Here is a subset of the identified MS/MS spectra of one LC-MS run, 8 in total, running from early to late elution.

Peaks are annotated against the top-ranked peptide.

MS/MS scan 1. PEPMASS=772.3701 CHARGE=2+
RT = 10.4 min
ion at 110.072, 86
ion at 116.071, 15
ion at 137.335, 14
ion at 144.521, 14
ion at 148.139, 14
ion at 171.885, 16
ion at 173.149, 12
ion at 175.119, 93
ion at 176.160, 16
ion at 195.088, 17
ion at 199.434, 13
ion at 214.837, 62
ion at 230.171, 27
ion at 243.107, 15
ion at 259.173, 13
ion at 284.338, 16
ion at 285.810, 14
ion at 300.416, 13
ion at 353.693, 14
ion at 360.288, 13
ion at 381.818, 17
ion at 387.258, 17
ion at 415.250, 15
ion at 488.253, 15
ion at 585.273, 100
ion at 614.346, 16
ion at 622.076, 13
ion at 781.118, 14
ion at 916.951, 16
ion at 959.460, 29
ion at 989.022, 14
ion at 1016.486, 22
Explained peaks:
175.12  y1 +R
585.27  y5
415.25  b2 +[+229.1629]-GQ
614.35  b4 +AQ
959.46  b7 +TED
1016.49  b8 +G
387.26  a2
195.09  int GH
110.07  immonium H
230.17  whole tag
Possible identities:
  [+229.1629]-GQAQTEDGHTDR, good
Molecular formula: C58[13C]4H99N20[15N]O25; Neutral mass: 1542.726 Da; Order not shown by the fragments: G1-Q2, A3-Q4, T5-D7, H9-D11

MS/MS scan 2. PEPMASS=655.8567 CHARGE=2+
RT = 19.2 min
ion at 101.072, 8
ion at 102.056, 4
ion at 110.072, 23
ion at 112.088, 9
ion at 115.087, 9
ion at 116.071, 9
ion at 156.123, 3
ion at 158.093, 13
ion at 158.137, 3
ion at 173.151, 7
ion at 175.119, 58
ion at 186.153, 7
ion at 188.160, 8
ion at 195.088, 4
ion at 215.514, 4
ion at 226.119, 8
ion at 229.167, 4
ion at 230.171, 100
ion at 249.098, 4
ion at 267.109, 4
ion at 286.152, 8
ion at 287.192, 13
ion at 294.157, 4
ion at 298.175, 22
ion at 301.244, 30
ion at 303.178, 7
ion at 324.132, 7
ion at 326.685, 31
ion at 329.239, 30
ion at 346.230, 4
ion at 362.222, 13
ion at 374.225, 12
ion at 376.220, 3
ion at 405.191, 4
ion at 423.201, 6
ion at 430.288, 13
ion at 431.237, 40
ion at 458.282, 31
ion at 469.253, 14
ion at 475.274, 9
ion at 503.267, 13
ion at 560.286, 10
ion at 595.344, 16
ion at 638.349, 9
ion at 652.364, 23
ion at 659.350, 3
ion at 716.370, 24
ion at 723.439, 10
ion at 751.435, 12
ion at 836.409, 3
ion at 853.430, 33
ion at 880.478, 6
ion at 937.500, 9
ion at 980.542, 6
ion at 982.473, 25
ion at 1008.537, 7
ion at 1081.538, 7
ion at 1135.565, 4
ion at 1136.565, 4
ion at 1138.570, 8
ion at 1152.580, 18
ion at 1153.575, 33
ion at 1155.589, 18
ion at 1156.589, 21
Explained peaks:
175.12  y1 +R
303.18  y2 +Q
431.24  y4 +GA
560.29  y5 +E
659.35  y6 +V
716.37  y7 +G
853.43  y8 +H
982.47  y9 +E
329.24  b1 +[+229.1629]-V
458.28  b2 +E
595.34  b3 +H
652.36  b4 +G
751.44  b5 +V
376.22  b5(2+)
880.48  b6 +E
937.50  b7 +G
469.25  b7(2+)
1008.54  b8 +A
158.09  y1-NH3
286.15  y2-NH3
836.41  y8-NH3
301.24  a1
430.29  a2
723.44  a5
980.54  a8
195.09  int HG
249.10  int EH-H2O
267.11  int EH
294.16  int HGV
324.13  int EHG
423.20  int EHGV
101.07  immonium Q
102.06  immonium E
110.07  immonium H
112.09  immonium R-NH3
230.17  whole tag
Possible identities:
  [+229.1629]-VEHGVEGAQR, firm
Molecular formula: C52[13C]4H92N17[15N]O18; Neutral mass: 1309.699 Da; Order not shown by the fragments: none

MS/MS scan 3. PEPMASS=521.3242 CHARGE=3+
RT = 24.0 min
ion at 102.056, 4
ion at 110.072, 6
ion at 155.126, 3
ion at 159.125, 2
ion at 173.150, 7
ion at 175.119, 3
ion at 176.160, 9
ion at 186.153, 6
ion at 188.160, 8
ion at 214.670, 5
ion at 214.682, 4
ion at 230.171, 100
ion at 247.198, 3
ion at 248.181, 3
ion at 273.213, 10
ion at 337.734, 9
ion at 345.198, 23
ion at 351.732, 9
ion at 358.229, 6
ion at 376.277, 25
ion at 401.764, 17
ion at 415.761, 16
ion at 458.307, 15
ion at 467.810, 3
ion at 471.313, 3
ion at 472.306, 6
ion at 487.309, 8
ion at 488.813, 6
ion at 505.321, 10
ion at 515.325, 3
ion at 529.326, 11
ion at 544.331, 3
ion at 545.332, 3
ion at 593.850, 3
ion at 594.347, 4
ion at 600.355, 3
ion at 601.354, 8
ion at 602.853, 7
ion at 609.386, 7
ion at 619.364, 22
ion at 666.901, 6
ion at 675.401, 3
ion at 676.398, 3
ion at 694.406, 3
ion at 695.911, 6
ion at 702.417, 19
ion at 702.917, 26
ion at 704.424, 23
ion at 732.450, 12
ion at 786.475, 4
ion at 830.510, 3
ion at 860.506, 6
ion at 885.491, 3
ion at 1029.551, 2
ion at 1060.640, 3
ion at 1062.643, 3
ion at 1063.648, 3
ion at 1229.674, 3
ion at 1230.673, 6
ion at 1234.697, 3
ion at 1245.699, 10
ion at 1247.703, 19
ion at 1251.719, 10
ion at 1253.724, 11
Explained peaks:
376.28  y1 +K[+229.1629]
505.32  y2 +E
619.36  y3 +N
732.45  y4 +L
860.51  y5 +Q
609.39  y6(2+) +K[+229.1629]
345.20  b1 +[+229.1629]-D
351.73  b2(2+) +K[+229.1629]
830.51  b3 +Q
415.76  b3(2+)
472.31  b4(2+) +L
529.33  b5(2+) +N
593.85  b6(2+) +E
487.31  y2-H2O
601.35  y3-H2O
515.33  p-H2O(3+)
102.06  immonium E
230.17  whole tag
594.35  b6(2+) 13C
Possible identities:
  [+229.1629]-DK[+229.1629]QLNEK[+229.1629], firm
Molecular formula: C60[13C]12H123N14[15N]3O20; Neutral mass: 1560.951 Da; Order not shown by the fragments: none

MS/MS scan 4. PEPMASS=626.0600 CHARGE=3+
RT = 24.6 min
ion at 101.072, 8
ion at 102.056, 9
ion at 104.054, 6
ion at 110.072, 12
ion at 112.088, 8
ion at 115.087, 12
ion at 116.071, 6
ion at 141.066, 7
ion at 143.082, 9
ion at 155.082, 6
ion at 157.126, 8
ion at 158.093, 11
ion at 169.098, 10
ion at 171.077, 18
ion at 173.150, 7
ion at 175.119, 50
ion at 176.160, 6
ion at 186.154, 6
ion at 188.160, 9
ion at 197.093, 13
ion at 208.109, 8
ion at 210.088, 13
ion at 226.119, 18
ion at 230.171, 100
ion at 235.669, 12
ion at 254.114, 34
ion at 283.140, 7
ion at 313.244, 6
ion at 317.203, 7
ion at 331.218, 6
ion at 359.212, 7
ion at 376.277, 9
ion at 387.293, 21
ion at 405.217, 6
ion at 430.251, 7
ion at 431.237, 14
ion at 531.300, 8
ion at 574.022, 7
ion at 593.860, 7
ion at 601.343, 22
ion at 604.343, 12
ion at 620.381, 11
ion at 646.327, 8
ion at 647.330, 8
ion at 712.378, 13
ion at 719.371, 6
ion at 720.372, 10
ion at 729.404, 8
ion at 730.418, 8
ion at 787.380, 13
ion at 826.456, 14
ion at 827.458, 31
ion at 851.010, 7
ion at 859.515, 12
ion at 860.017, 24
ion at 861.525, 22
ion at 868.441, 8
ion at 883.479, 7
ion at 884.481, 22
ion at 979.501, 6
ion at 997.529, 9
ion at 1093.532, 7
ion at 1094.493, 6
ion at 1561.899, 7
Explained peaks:
175.12  y1 +R
861.53  y5
359.21  b1 +[+229.1629]-E
430.25  b2 +A
158.09  y1-NH3
331.22  a1
620.38  p-NH3(3+)
102.06  immonium E
112.09  immonium R-NH3
230.17  whole tag
Possible identities:
  [+229.1629]-EAVK[+229.1629]EESIK[+229.1629]R, good
Molecular formula: C74[13C]12H149N18[15N]3O24; Neutral mass: 1875.158 Da; Order not shown by the fragments: V3-E5, E6-K9

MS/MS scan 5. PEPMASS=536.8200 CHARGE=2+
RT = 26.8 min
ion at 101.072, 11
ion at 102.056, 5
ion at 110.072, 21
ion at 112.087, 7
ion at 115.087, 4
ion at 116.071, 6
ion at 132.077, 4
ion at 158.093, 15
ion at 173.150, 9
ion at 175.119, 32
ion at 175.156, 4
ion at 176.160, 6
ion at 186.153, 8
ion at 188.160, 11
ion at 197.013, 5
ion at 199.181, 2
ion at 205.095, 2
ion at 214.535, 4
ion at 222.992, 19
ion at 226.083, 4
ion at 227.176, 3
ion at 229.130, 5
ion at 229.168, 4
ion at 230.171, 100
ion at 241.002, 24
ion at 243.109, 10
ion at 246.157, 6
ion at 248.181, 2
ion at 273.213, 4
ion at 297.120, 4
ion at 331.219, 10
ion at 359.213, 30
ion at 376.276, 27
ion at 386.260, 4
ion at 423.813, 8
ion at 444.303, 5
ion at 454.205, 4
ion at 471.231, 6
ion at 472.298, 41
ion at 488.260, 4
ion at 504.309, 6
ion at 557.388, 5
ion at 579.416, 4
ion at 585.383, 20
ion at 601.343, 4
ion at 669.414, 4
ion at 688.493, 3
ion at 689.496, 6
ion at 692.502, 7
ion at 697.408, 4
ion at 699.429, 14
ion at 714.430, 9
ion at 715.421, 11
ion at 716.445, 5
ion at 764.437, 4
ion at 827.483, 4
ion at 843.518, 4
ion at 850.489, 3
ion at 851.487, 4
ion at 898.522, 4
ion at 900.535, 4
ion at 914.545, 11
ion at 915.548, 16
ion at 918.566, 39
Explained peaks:
175.12  y1 +R
246.16  y2 +A
488.26  y4 +NQ
601.34  y5 +I
714.43  y6 +L
359.21  b1 +[+229.1629]-E
472.30  b2 +L
585.38  b3 +I
699.43  b4 +N
827.48  b5 +Q
898.52  b6 +A
158.09  y1-NH3
229.13  y2-NH3
471.23  y4-NH3
331.22  a1
444.30  a2
557.39  a3
101.07  immonium Q
102.06  immonium E
112.09  immonium R-NH3
230.17  whole tag
Possible identities:
  [+229.1629]-ELINQAR, firm
Molecular formula: C43[13C]4H82N13[15N]O14; Neutral mass: 1071.625 Da; Order not shown by the fragments: none

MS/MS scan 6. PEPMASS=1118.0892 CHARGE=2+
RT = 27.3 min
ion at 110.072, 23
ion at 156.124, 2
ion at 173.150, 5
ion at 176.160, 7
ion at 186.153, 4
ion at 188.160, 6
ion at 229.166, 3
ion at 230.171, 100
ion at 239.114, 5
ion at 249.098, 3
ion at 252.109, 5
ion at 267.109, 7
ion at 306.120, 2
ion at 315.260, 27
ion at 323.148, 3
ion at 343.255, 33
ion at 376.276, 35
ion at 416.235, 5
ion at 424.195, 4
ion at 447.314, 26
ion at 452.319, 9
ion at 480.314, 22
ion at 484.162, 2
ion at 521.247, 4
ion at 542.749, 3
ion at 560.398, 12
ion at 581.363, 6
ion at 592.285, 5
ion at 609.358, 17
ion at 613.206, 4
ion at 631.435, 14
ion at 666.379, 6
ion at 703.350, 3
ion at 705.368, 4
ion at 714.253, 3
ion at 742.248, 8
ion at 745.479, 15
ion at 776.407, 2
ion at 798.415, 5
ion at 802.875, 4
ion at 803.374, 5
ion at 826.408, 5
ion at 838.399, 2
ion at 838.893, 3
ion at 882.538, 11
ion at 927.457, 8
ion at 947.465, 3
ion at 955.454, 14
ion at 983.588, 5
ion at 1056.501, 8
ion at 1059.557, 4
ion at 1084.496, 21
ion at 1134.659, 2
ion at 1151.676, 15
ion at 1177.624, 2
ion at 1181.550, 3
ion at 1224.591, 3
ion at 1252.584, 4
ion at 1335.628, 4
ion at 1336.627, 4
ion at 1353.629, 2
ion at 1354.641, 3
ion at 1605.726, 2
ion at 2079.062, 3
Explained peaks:
376.28  y1 +K[+229.1629]
447.31  y2 +A
560.40  y3 +L
631.44  y4 +A
745.48  y5 +N
882.54  y6 +H
983.59  y7 +T
1151.68  y9 +PA
343.26  b1 +[+229.1629]-I
480.31  b2 +H
609.36  b3 +E
666.38  b4 +G
826.41  b5 +C[+57.0215]
955.45  b6 +E
1084.50  b7 +E
1181.55  b8 +P
1252.58  b9 +A
1353.63  b10 +T
802.88  b12(2+) +HN
1134.66  y9-NH3
1335.63  b10-H2O
315.26  a1
452.32  a2
581.36  a3
798.42  a5
927.46  a6
1056.50  a7
1224.59  a9
239.11  int TH
249.10  int HE-H2O
252.11  int HN
267.11  int HE
323.15  int HNA
424.20  int ATHN
484.16  int HEGC[+57.0215]
521.25  int PATHN
592.29  int PATHNA
110.07  immonium H
230.17  whole tag
803.37  b12(2+) 13C
1336.63  b10-H2O 13C
1354.64  b10 13C
Possible identities:
  [+229.1629]-IHEGC[+57.0215]EEPATHNALAK[+229.1629], firm
Molecular formula: C90[13C]8H157N25[15N]2O30S; Neutral mass: 2234.164 Da; Order not shown by the fragments: none

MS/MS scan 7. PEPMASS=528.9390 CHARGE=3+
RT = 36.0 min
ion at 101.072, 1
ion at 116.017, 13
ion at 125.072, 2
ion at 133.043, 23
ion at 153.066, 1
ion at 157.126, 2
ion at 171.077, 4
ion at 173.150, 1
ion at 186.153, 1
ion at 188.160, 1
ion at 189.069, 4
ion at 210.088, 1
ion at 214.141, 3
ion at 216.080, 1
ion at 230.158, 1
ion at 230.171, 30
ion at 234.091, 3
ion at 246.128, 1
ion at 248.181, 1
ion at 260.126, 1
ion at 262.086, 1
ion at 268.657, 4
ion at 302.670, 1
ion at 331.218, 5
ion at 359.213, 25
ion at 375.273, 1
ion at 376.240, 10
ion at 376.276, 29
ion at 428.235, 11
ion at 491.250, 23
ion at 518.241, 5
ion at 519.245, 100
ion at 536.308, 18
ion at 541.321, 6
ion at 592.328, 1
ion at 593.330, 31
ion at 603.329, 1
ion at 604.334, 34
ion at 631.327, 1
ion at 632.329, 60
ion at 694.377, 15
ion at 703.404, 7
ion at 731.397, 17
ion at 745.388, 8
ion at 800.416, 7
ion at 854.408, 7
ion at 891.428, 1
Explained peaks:
376.28  y1 +K[+229.1629]
536.31  y2 +C[+57.0215]
268.66  y2(2+)
593.33  y3 +G
694.38  y4 +T
854.41  y5 +C[+57.0215]
359.21  b1 +[+229.1629]-E
519.25  b2 +C[+57.0215]
632.33  b3 +L
731.40  b4 +V
891.43  b5 +C[+57.0215]
331.22  a1
491.25  a2
604.33  a3
703.40  a4
234.09  int C[+57.0215]T-CO
262.09  int C[+57.0215]T
133.04  immonium C(cam)
230.17  whole tag
Possible identities:
  [+229.1629]-EC[+57.0215]LVC[+57.0215]TGC[+57.0215]K[+229.1629], firm
Molecular formula: C59[13C]8H115N15[15N]2O20S3; Neutral mass: 1583.795 Da; Order not shown by the fragments: none

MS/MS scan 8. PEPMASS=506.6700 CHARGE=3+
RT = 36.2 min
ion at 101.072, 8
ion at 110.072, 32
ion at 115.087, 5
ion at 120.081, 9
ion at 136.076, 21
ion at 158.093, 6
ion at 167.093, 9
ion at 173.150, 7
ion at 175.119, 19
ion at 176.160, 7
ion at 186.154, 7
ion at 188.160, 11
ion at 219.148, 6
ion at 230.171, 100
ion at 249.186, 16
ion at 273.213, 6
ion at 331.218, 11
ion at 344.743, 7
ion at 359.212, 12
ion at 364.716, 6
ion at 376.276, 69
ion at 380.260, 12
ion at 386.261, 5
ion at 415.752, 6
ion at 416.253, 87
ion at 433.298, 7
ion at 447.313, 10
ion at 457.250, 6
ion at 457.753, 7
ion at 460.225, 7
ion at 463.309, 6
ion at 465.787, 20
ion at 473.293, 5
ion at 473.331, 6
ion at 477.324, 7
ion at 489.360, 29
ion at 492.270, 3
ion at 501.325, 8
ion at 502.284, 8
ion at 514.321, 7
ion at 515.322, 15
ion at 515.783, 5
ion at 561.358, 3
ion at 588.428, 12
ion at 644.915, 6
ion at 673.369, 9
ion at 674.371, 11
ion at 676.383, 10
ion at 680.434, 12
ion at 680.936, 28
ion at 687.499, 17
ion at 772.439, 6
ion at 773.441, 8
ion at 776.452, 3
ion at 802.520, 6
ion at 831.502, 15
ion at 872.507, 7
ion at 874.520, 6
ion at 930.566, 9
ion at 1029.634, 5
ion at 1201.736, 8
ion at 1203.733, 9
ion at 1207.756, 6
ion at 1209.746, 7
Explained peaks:
376.28  y1 +K[+229.1629]
489.36  y2 +I
588.43  y3 +V
687.50  y4 +V
802.52  y5 +D
359.21  b1 +[+229.1629]-E
831.50  b3 +K[+229.1629]D
416.25  b3(2+)
930.57  b4 +V
465.79  b4(2+)
1029.63  b5 +V
515.32  b5(2+)
331.22  a1
230.17  whole tag
Possible identities:
  [+229.1629]-EK[+229.1629]DVVIK[+229.1629], firm
Molecular formula: C61[13C]12H127N12[15N]3O18; Neutral mass: 1516.988 Da; Order not shown by the fragments: none

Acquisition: The sample was taken from Mus musculus. Gastrocnemius or tibialis anterior lysed in SDC, trypsin digested, TMT 10-plex labeled, high-pH fractionated into 12 fractions; nanoLC (EASY-nLC 1000, C18, 90 min gradient) on Q Exactive HF, HCD. Sample conditions: material: skeletal muscle. The protease used was trypsin. The instrument in this experiment was Q Exactive HF.